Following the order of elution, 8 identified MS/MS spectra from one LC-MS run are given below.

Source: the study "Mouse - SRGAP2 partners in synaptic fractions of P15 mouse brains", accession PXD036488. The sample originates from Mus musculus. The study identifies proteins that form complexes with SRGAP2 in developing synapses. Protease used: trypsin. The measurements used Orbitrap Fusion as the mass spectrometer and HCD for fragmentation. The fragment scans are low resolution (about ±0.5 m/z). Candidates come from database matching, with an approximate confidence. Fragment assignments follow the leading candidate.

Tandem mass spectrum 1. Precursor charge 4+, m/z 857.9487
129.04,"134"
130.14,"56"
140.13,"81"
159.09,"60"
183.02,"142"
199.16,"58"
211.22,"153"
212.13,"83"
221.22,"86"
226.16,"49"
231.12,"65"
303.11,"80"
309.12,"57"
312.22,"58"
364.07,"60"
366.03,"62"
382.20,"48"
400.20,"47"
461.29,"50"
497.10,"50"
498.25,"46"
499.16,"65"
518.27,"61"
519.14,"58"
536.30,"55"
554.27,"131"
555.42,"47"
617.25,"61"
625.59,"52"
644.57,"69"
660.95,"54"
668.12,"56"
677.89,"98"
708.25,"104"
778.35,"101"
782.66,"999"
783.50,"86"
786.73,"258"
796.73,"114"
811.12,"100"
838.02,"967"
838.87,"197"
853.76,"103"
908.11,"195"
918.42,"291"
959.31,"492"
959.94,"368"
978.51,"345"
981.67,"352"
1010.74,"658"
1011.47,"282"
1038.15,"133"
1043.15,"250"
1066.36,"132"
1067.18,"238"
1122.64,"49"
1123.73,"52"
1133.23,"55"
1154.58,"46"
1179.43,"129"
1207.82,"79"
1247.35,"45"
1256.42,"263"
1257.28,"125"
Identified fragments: 981.67 (y19(2+)), 1038.15 (y20(2+)), 1066.36 (y21(2+)), 786.73 (y23(3+)), 1207.82 (y24(2+)), 1256.42 (y25(2+)), 838.02 (y25(3+)), 959.31 (y29(3+)), 978.51 (y30(3+)), 1010.74 (y31(3+)), 1043.15 (y32(3+)), 303.11 (b4), 400.20 (b5), 497.10 (b6), 554.27 (b7), 708.25 (b9), 918.42 (b11), 677.89 (b16(2+)), 778.35 (b18(2+)), 129.04 (y1-H2O), 226.16 (y2-H2O), 382.20 (b5-H2O), 1179.43 (y23(2+) or b26(2+)), 853.76 (parent-H2O(4+)), 555.42 (b7 iso1)
Possible sequences:
#1 STGGPPGPGPLPGPQGLSSSSGSRELLGAELRTSPK	90%
Explained intensity: 54%
Bonds covered: 12 of 35
Protein match: Arf-GAP with GTPase, ANK repeat and PH domain-containing protein 2 (Agap2, Q3UHD9)
Species: Mus musculus

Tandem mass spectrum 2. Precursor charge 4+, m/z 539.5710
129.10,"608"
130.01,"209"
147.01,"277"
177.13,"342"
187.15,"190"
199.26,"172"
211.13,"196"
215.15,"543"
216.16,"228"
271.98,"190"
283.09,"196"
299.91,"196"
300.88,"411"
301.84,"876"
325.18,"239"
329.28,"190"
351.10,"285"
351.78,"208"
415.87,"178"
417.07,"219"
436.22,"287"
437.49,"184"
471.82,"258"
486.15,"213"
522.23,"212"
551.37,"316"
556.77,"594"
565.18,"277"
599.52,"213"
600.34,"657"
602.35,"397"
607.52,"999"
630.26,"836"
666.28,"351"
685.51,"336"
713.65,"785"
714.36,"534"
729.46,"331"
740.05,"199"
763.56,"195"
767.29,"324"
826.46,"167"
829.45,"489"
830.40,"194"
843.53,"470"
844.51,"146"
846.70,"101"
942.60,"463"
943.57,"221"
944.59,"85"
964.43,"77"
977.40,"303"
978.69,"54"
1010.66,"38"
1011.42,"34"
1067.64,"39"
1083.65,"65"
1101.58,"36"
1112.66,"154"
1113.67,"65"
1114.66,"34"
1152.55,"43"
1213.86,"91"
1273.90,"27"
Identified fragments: 147.01 (y1), 600.34 (y6), 300.88 (y6(2+)), 829.45 (y8), 1112.66 (y11), 556.77 (y11(2+)), 685.51 (y14(2+)), 763.56 (y16(2+)), 630.26 (b6), 729.46 (b7), 843.53 (b9), 522.23 (b11(2+)), 129.10 (y1-H2O), 187.15 (b2-H2O), 826.46 (b9-NH3), 1083.65 (b12-NH3), 177.13 (a2), 471.82 (b10(2+) or y9(2+)), 607.52 (y12(2+) or b13(2+)), 714.36 (b15(2+) or y15(2+)), 942.60 (y9 or b10), 1213.86 (y12 or b13), 830.40 (y8 iso1), 844.51 (b9 iso1), 1113.67 (y11 iso1)
Possible sequences:
#1 GFLRGVVGGVTGIITKPVEGAK	99%
Explained intensity: 51%
Bonds covered: 8 of 21
Protein match: Intermembrane lipid transfer protein VPS13C (Vps13c, Q8BX70)
Species: Mus musculus

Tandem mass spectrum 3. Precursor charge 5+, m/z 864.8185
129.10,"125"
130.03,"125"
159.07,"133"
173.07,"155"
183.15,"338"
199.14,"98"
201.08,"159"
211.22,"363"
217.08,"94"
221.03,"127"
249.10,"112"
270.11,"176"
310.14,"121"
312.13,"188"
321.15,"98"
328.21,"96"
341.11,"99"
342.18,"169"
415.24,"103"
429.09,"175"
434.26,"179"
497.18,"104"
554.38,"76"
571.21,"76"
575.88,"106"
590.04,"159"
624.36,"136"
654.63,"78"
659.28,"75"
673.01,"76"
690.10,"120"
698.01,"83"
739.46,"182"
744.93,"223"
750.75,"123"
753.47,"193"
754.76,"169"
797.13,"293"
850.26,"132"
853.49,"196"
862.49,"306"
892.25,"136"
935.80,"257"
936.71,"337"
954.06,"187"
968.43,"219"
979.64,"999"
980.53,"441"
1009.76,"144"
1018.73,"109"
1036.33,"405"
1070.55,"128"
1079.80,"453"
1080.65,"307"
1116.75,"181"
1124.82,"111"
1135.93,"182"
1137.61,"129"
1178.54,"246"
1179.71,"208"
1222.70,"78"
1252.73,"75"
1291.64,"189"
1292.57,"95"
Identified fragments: 321.15 (y3), 434.26 (y4), 850.26 (y8), 554.38 (y10(2+)), 1291.64 (y12), 690.10 (y13(2+)), 1036.33 (y19(2+)), 1079.80 (y20(2+)), 1178.54 (b9), 590.04 (b9(2+)), 753.47 (b12(2+)), 797.13 (b13(2+)), 129.10 (y1-H2O), 217.08 (y2-NH3), 1116.75 (b19-H2O(2+)), 862.49 (y16(2+) or b7-NH3), 979.64 (y9 or y18(2+)), 159.07 (Imm-W), 1179.71 (b9 iso1), 1292.57 (y12 iso1)
Possible sequences:
#1 EQQLHKDLWPMVSPEDTQSLSFSEESPSKETSLDISSK	90%
Explained intensity: 40%
Bonds covered: 11 of 37
Protein match: Microtubule-associated protein 1A (Map1a, Q9QYR6)
Species: Mus musculus

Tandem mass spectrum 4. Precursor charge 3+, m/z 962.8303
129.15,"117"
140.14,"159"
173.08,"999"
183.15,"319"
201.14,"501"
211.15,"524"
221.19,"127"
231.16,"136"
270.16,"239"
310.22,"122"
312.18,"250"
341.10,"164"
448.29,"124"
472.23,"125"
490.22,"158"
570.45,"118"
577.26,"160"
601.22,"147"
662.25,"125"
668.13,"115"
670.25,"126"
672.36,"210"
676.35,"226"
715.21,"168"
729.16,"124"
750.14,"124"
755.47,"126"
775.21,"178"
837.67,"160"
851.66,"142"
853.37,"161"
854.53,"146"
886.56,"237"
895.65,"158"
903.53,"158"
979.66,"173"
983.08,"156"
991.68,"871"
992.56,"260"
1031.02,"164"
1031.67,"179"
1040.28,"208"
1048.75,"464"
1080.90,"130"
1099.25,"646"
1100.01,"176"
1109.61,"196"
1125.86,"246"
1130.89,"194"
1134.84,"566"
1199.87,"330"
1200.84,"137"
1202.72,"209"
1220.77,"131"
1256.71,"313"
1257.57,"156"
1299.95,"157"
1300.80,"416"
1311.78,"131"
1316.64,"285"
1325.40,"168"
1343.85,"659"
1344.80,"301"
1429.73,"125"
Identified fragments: 448.29 (y4), 577.26 (y5), 676.35 (y6), 903.53 (y8), 1031.67 (y9), 1202.72 (y11), 1316.64 (y12), 1429.73 (y13), 715.21 (y13(2+)), 991.68 (y18(2+)), 1048.75 (y19(2+)), 1099.25 (y20(2+)), 1134.84 (y21(2+)), 1256.71 (y23(2+)), 1343.85 (y25(2+)), 201.14 (b2), 490.22 (b5), 129.15 (y1-H2O), 1125.86 (y21-H2O(2+)), 183.15 (b2-H2O), 270.16 (b3-H2O), 472.23 (b5-H2O), 601.22 (b6-H2O), 672.36 (b7-H2O), 173.08 (a2), 886.56 (y16(2+) or y8-NH3)
Possible sequences:
#1 SLSSDEATNPISRVLNGNQQVVETSLK	99%
Explained intensity: 55%
Bonds covered: 15 of 26
Protein match: FMR1-interacting protein NUFIP2 (Nufip2, Q5F2E7)
Species: Mus musculus

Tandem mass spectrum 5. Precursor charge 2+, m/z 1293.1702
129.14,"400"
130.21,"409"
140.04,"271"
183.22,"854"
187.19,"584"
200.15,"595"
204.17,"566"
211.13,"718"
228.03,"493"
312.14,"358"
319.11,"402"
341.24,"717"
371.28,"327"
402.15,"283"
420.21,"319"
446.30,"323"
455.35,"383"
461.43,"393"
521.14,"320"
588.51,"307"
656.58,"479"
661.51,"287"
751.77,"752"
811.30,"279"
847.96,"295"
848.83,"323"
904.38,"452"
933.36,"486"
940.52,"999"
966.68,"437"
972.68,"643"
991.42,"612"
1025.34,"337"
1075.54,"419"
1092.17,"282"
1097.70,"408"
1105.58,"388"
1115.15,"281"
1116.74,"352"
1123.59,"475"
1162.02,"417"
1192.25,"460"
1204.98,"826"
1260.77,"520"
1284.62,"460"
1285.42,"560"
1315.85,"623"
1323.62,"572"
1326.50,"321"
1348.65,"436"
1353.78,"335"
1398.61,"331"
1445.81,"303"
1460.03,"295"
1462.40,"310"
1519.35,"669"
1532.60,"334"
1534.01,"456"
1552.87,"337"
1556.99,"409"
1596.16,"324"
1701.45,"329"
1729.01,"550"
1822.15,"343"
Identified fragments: 204.17 (y2), 319.11 (y3), 420.21 (y4), 521.14 (y5), 904.38 (y10), 991.42 (y11), 1532.60 (y16), 228.03 (b2), 341.24 (b3), 455.35 (b4), 940.52 (b8), 129.14 (y1-H2O), 402.15 (y4-H2O), 211.13 (b2-NH3), 200.15 (a2)
Possible sequences:
#1 NILNIEKDLGELELSGPTGATTDGK	90%
Explained intensity: 27%
Bonds covered: 11 of 24
Protein match: Translation machinery-associated protein 16 (Tma16, Q9CR02)
Species: Mus musculus

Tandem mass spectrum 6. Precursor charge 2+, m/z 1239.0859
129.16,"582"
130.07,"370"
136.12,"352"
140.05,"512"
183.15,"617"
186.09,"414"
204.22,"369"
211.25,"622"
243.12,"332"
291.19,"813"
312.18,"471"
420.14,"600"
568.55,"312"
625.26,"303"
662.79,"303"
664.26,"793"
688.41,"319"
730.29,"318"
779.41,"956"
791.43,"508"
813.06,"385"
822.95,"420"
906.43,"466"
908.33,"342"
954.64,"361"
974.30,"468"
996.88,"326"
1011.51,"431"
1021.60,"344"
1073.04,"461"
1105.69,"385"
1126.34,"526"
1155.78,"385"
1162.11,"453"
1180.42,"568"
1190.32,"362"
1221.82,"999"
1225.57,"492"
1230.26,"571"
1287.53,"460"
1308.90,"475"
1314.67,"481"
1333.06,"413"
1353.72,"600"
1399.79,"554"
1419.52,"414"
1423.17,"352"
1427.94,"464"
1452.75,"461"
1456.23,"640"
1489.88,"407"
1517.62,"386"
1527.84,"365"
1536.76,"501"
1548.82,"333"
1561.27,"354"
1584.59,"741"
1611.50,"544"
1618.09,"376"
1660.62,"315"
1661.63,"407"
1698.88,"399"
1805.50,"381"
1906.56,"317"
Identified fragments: 204.22 (y2), 291.19 (y3), 420.14 (y4), 664.26 (y6), 779.41 (y7), 908.33 (y8), 1021.60 (y9), 625.26 (b6), 1698.88 (b15), 186.09 (y2-H2O), 1230.26 (parent-H2O(2+))
Possible sequences:
#1 (-17.03)-QLEITGRTTTNEELEDMLESGK	90%
Explained intensity: 20%
Bonds covered: 8 of 21
Protein match: Syntaxin-1B (Stx1b, P61264)
Species: Mus musculus

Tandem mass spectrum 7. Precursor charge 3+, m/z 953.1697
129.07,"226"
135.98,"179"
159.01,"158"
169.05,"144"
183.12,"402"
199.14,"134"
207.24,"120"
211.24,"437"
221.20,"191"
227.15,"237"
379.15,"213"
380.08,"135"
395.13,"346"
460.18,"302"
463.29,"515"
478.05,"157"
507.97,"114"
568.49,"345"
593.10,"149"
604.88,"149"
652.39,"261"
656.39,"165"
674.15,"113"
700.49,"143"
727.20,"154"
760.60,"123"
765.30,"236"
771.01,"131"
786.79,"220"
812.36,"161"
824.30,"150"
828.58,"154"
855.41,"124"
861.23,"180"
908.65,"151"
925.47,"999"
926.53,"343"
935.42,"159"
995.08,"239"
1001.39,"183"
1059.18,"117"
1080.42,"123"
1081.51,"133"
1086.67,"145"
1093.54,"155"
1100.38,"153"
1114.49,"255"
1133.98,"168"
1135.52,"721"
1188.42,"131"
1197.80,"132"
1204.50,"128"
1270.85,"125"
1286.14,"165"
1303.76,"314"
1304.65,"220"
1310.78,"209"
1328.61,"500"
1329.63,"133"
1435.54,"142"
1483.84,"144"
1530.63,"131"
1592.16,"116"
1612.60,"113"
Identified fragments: 460.18 (y4), 656.39 (y6), 727.20 (y7), 925.47 (y9), 463.29 (y9(2+)), 1135.52 (y11), 568.49 (y11(2+)), 1303.76 (y13), 652.39 (y13(2+)), 765.30 (y15(2+)), 593.10 (b5), 1001.39 (b8), 1114.49 (b9), 1328.61 (b11), 129.07 (y1-H2O), 379.15 (a3), 135.98 (Imm-Y), 926.53 (y9 iso1), 1304.65 (y13 iso1), 1329.63 (b11 iso1)
Possible sequences:
#1 DKYSVFNFLTLPEPAPLPTAPVPSEK	90%
Explained intensity: 47%
Bonds covered: 10 of 25
Protein match: G patch domain-containing protein 1 (Gpatch1, Q9DBM1)
Species: Mus musculus

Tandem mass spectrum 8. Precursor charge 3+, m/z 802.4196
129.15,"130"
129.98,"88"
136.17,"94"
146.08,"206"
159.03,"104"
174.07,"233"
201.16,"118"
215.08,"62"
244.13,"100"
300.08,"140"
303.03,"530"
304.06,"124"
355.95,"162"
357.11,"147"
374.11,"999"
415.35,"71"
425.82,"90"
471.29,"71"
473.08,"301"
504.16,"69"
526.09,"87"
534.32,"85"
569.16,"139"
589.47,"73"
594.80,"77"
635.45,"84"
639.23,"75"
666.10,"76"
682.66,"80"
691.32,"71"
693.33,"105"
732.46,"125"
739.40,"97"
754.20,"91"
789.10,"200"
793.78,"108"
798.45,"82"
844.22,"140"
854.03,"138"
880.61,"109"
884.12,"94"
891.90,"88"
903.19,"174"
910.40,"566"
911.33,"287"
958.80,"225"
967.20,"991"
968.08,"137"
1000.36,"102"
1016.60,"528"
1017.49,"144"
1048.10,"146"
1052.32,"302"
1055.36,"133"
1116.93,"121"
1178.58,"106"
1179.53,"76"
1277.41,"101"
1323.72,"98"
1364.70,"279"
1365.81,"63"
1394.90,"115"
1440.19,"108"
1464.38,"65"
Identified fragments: 693.33 (y5), 1178.58 (y9), 1364.70 (y11), 682.66 (y11(2+)), 732.46 (y12(2+)), 789.10 (y13(2+)), 910.40 (y15(2+)), 967.20 (y16(2+)), 1016.60 (y17(2+)), 1116.93 (y19(2+)), 174.07 (b1), 303.03 (b2), 374.11 (b3), 473.08 (b4), 129.15 (y1-H2O), 146.08 (a1), 1052.32 (y18(2+) or b18(2+)), 1179.53 (y9 iso1), 1365.81 (y11 iso1)
Possible sequences:
#1 (+42.01)-MEAVLNELVSVEDLKNFERK	99%
Explained intensity: 54%
Bonds covered: 10 of 19
Protein match: Mitochondrial fission 1 protein (Fis1, Q9CQ92)
Species: Mus musculus